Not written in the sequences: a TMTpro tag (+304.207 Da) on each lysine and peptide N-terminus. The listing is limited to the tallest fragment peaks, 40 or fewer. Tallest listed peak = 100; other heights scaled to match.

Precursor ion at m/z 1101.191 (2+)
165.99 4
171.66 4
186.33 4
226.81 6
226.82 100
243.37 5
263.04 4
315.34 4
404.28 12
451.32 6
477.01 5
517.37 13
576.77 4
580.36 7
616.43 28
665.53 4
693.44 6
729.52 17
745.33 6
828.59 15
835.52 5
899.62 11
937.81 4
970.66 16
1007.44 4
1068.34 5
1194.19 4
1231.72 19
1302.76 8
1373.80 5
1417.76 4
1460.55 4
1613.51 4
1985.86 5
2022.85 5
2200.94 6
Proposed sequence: VLVLVAAPEGIAALEK (confidence 0.99)
PTMs: only the fixed ones
Elemental formula: C90[13C]14H179N19[15N]4O27
Bond coverage: 11 of 15
Measured neutral mass: 2200.367 Da
Stretches of unproven order: P8-I11
Interpreted peaks: 404.28: b1, 451.32: y1, 517.37: b2, 580.36: y2, 616.43: b3, 693.44: y3, 729.52: b4, 828.59: b5, 835.52: y5, 899.62: b6, 970.66: b7, 1231.72: y9, 1302.76: y10, 1373.80: y11

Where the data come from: enzyme=trypsin. Tandem mass spectra were obtained on Orbitrap Fusion Lumos.